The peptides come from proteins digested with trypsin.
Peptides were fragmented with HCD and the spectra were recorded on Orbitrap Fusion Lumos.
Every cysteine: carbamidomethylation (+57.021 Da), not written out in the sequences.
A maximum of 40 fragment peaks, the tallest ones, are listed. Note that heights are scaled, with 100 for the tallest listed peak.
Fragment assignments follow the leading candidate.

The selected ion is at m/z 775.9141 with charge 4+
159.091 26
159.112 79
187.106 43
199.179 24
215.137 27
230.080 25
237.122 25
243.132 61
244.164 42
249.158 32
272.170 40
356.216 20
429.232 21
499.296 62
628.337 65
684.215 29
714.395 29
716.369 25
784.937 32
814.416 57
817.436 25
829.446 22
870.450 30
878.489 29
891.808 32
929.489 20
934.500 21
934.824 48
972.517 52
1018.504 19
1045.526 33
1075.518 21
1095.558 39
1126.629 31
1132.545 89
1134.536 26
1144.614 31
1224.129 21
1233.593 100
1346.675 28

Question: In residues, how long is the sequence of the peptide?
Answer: 28 residues long.

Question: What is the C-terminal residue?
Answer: Arginine, R.

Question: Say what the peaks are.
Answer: 1233.59 -> y11, 1132.55 -> y10, 159.11 -> a2, 628.34 -> y5, 499.30 -> y4, 243.13 -> int LE, 814.42 -> y6, 187.11 -> b2, 272.17 -> y2, 1045.53 -> y19²⁺, 1126.63 -> b10, 1346.68 -> y12, 215.14 -> int LT, 159.09 -> immonium W, 1075.52 -> y9, 429.23 -> b4, 356.22 -> int LEL, 1018.50 -> y8

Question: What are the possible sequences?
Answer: SVLELIEKVDVHAIAHLTGGGFWENIPR (confidence 99%)

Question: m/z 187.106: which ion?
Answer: What appears at m/z 187.106 is b2, namely the first 2 residues (SV), charge 1+.

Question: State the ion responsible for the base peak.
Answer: The ion at m/z 1233.593 is y11, corresponding to the last 11 residues (TGGGFWENIPR), charge 1+.

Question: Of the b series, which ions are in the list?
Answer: b2, b4 and b10.